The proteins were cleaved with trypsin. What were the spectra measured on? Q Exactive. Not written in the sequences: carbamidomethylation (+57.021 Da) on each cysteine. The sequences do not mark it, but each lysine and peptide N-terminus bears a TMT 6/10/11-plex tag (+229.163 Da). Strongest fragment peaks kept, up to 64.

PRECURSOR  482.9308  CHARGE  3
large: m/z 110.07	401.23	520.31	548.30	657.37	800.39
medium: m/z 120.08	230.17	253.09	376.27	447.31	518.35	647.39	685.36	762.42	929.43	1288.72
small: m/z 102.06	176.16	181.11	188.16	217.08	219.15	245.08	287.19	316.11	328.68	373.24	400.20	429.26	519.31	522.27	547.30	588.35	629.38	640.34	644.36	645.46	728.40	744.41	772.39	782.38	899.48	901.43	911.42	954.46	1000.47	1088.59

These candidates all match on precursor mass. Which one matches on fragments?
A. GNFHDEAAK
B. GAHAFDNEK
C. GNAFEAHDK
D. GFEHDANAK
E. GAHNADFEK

A. Compare the matched b and y ions: 13 for A, 2 for B, 3 for C, 4 for D and 2 for E.

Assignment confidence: 99%
Fragment ions:
- immonium H, 110.07
- b3, 548.30
- b5, 800.39
- a3, 520.31
- a4, 657.37
- b2, 401.23
- y2, 447.31
- y3, 518.35
- y1, 376.27
- tag ion, 230.17
- y5, 762.42
- y4, 647.39
- b4, 685.36
- b6, 929.43
- immonium F, 120.08
- int(HD), 253.09
- a6, 901.43
- y4-H2O, 629.38
- b7, 1000.47
- a2, 373.24
- int(DE), 245.08
- y6, 899.48
- int(DE-CO), 217.08
- b1, 287.19
- immonium E, 102.06
- b6-H2O, 911.42
- b5-H2O, 782.38
- y5-H2O, 744.41
- int(DEA), 316.11
- a5, 772.39